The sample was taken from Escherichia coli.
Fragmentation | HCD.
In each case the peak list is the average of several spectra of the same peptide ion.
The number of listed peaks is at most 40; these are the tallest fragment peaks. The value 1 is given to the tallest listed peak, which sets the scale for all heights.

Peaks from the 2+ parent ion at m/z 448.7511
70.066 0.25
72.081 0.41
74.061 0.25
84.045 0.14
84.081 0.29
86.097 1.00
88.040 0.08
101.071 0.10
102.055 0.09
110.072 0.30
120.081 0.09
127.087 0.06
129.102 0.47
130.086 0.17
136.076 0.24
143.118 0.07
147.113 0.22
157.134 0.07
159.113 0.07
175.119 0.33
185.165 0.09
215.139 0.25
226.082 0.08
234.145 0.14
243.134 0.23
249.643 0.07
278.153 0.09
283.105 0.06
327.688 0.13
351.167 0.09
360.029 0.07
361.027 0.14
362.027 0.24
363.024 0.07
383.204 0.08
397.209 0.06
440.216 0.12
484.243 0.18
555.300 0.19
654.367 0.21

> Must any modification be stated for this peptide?
None to report.

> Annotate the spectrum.
y1 +R: 175.12
y4^2 +HSV: 249.64
y5 +G: 555.30
y5^2: 278.15
y6 +V: 654.37
y6^2: 327.69
b2 +LE: 243.13
y7-18^2: 383.20
a2: 215.14
imm. V: 72.08
imm. E-18: 84.05
imm. L/I: 86.10
imm. E: 102.06
imm. H: 110.07

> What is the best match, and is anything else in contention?
LEVGHSVR (99%)